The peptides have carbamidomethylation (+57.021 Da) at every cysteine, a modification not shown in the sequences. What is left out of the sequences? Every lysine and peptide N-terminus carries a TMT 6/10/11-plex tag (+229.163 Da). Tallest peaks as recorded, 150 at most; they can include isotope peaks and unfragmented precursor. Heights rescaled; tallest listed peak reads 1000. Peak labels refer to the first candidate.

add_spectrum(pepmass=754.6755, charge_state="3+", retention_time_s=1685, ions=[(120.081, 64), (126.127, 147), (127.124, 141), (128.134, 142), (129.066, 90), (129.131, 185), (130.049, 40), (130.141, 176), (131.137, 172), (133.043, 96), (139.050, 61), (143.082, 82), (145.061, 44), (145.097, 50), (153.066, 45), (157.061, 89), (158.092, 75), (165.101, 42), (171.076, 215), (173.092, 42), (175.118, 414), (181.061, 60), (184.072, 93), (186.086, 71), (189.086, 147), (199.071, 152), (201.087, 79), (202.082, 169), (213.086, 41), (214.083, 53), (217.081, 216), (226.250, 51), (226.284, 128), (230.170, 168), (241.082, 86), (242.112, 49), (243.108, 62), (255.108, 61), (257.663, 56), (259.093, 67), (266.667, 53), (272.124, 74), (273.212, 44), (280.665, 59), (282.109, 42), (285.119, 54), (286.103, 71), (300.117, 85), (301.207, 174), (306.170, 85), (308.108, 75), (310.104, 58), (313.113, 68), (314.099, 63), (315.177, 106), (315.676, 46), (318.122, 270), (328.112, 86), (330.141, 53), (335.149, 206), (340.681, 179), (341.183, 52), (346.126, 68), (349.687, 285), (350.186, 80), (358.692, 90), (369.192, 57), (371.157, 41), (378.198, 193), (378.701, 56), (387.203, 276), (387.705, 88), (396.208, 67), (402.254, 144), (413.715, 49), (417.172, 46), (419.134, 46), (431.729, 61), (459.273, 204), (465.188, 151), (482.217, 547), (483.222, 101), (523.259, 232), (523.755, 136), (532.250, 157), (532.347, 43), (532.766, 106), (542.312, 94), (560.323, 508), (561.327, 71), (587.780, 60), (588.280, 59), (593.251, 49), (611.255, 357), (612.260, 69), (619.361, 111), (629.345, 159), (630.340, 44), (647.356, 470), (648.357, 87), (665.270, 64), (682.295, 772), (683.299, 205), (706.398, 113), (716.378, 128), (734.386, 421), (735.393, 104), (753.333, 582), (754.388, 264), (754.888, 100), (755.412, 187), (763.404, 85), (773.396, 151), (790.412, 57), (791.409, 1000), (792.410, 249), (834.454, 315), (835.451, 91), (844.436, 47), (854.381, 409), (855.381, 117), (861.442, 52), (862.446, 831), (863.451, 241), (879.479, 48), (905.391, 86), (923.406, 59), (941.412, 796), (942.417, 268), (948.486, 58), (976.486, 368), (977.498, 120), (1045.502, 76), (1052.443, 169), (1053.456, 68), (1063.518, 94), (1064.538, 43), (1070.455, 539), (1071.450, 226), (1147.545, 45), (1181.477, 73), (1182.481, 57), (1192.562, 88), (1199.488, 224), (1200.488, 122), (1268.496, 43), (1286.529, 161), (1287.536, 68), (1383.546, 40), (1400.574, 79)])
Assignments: {"175.12": "y1", "335.15": "y2", "482.22": "y3", "611.26": "y4", "682.30": "y5", "854.38": "y7", "941.41": "y8", "1070.46": "y9", "1199.49": "y10", "1286.53": "y11", "1400.57": "y12", "301.21": "b1", "402.25": "b2", "459.27": "b3", "560.32": "b4", "647.36": "b5", "734.39": "b6", "791.41": "b7", "862.45": "b8", "976.49": "b9", "1063.52": "b10", "1192.56": "b11", "158.09": "y1-NH3", "318.12": "y2-NH3", "465.19": "y3-NH3", "593.25": "y4-H2O", "665.27": "y5-NH3", "923.41": "y8-H2O", "1052.44": "y9-H2O", "1181.48": "y10-H2O", "1383.55": "y12-NH3", "542.31": "b4-H2O", "629.35": "b5-H2O", "716.38": "b6-H2O", "773.40": "b7-H2O", "844.44": "b8-H2O", "1045.50": "b10-H2O", "273.21": "a1", "619.36": "a5", "834.45": "a8", "948.49": "a9", "129.07": "GA internal", "143.08": "AA internal", "145.06": "SG internal", "145.10": "TA-CO internal", "171.08": "TS-H2O internal", "173.09": "TA internal", "184.07": "NS-H2O internal", "186.09": "AN internal", "189.09": "TS internal", "199.07": "SE-H2O internal", "201.09": "AE internal", "202.08": "NS internal", "217.08": "SE internal", "241.08": "EE-H2O internal", "243.11": "GAN internal", "259.09": "EE internal", "272.12": "AAE internal", "308.11": "FC internal", "328.11": "SEE-H2O internal", "330.14": "SGAN internal", "346.13": "SEE internal", "120.08": "imm. F", "133.04": "imm. C(cam)", "230.17": "whole tag", "126.13": "tag reporter", "127.12": "tag reporter", "128.13": "tag reporter", "129.13": "tag reporter", "130.14": "tag reporter", "131.14": "tag reporter", "483.22": "y3 13C", "561.33": "b4 13C", "612.26": "y4 13C", "648.36": "b5 13C", "683.30": "y5 13C", "735.39": "b6 13C", "792.41": "b7 13C", "835.45": "a8 13C", "855.38": "y7 13C", "863.45": "b8 13C", "942.42": "y8 13C", "977.50": "b9 13C", "1071.45": "y9 13C", "1182.48": "y10-H2O 13C", "1200.49": "y10 13C", "1287.54": "y11 13C"}
Proposed peptide: ATGTSSGANSEESTAAEFCR [very strong, 99%]
Mods: only the fixed ones | Monoisotopic mass: 2261.0069 Da | Precursor error: -1.0 ppm | Matched intensity: 74% | Bonds covered: 18 of 19 | Species: Homo sapiens

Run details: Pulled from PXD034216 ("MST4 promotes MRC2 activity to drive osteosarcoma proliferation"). Species: Homo sapiens. Sample details: strain: SaOS-2; material: osteosarcoma cells; tmt mix: MST4 overexpression and empty vector control, three replicates each. Digestion protease: trypsin. Fragmentation: HCD; instrument: Orbitrap Fusion.